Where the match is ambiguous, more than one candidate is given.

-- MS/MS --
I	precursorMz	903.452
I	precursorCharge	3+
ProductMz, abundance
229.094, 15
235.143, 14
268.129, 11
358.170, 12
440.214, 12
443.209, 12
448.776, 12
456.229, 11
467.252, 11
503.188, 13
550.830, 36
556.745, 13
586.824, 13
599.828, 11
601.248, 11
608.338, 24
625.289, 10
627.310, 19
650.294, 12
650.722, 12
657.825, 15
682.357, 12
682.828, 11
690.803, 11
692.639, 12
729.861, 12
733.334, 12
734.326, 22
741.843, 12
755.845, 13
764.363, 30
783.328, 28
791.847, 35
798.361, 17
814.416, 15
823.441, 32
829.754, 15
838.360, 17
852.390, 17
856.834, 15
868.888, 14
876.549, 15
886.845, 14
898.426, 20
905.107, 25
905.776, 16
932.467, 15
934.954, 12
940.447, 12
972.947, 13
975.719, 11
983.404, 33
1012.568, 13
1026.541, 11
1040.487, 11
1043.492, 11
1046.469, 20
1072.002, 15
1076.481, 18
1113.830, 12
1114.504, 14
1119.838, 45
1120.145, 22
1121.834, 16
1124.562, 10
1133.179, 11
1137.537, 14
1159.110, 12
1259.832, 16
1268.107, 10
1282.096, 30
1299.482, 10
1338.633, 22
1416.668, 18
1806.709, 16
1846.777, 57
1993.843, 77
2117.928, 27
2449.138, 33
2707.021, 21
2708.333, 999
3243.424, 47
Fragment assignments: b2 (229.09) | y9^2 (550.83) | y10-NH3^2 (599.83) | y10^2 (608.34) | b12^2 (690.80) | y14^2 (823.44) | b15^2 (868.89) | y20^2 (1159.11) | b21 (2449.14) | precursor (2708.33)
Peptide call: NNYATMRPDSTEIDQDTINRIIK (prob. 0.90)
Modified residues: none; Formula: C113H186N34O41S; Share of listed intensity explained: 48%; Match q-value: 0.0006; Protein: Collagen alpha-2(VI) chain (Col6a2, Q02788); Protein's organism: Mus musculus; Measured neutral mass: 2707.334 Da; Order taken from the database: A4-D9, S10-E12, D16-I21, I22-K23

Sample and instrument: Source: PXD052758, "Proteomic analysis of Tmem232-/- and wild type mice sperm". Sampled organism(s): Mus musculus. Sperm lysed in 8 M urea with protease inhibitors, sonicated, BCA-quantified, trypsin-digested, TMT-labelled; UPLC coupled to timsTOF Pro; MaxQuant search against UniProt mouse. The sample: material: sperm from caudal epididymis; time: 8 weeks old; multiplexed genotypes: Tmem232 knockout and wild type. Digest: trypsin. The data come from timsTOF Pro. Note that fragments of known charge are reported as if singly charged.